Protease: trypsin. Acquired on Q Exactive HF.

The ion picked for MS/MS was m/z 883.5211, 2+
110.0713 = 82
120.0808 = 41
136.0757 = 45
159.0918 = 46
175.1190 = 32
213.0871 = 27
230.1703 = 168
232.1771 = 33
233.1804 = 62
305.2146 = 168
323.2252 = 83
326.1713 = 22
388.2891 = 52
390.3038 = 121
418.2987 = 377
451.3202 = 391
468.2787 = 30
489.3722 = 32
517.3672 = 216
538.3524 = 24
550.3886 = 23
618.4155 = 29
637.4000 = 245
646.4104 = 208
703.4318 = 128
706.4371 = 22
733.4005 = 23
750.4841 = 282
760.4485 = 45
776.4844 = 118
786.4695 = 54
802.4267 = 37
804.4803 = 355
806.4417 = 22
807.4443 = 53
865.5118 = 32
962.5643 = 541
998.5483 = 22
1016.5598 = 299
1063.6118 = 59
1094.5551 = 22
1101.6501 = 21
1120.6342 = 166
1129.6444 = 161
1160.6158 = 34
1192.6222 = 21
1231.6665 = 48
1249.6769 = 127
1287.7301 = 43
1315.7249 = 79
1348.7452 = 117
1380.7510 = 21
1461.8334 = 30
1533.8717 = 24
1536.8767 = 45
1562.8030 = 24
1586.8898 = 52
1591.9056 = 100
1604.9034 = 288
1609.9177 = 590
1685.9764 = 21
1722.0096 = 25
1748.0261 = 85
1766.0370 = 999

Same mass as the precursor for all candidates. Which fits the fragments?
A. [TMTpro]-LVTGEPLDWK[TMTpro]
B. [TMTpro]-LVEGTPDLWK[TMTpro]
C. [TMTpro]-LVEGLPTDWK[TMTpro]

B, that is, [TMTpro]-LVEGTPDLWK[TMTpro].

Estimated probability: 99%
Marked peaks:
- 159.0918: W immonium
- 213.0871: int. PD
- 305.2146: tag ion
- 326.1713: int. PDL
- 390.3038: a1
- 418.2987: b1
- 451.3202: y1
- 489.3722: a2
- 517.3672: b2
- 618.4155: a3
- 637.4000: y2
- 646.4104: b3
- 703.4318: b4
- 750.4841: y3
- 776.4844: a5
- 786.4695: b5-H2O
- 804.4803: b5
- 865.5118: y4
- 962.5643: y5
- 998.5483: b7-H2O
- 1016.5598: b7
- 1063.6118: y6
- 1101.6501: a8
- 1120.6342: y7
- 1129.6444: b8
- 1231.6665: y8-H2O
- 1249.6769: y8
- 1287.7301: a9
- 1315.7249: b9
- 1348.7452: y9
- 1766.0370: precursor